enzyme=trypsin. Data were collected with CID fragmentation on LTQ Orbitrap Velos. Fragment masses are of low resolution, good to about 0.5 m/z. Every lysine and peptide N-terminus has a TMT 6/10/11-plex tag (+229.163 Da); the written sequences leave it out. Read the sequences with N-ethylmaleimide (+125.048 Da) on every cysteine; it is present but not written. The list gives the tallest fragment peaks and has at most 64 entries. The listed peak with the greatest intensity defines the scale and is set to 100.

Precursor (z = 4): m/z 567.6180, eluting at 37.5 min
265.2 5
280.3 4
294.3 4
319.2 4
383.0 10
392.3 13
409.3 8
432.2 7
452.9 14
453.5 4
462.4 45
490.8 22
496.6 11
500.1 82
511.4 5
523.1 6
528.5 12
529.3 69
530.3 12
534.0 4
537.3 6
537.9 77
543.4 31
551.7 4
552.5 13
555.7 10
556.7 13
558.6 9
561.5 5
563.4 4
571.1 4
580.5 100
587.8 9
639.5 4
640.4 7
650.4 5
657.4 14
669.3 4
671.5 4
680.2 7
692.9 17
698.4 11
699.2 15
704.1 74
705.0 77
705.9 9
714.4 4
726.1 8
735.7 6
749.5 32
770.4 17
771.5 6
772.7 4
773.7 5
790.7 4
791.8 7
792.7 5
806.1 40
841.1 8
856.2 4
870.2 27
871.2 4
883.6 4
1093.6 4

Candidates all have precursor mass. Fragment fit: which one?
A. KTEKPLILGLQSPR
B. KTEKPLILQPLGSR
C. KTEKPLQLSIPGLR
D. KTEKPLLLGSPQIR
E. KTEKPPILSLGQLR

KTEKPLILQPLGSR, choice B.

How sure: 99%
Ions assigned:
265.2	y5^2
294.3	b1^2
319.2	y3
409.3	b3^2
432.2	y4
500.1	b7^3
511.4	y5-H2O
529.3	y5
530.3	y5 iso1
537.9	b8^3
580.5	b9^3
640.4	y6-NH3
657.4	y6
671.5	b2-NH3
692.9	b6^2
726.1	y11^2
749.5	b7^2
770.4	y7
771.5	y7 iso1
790.7	y12^2
806.1	b8^2
841.1	y13^2
870.2	b9^2
883.6	y8
1093.6	y10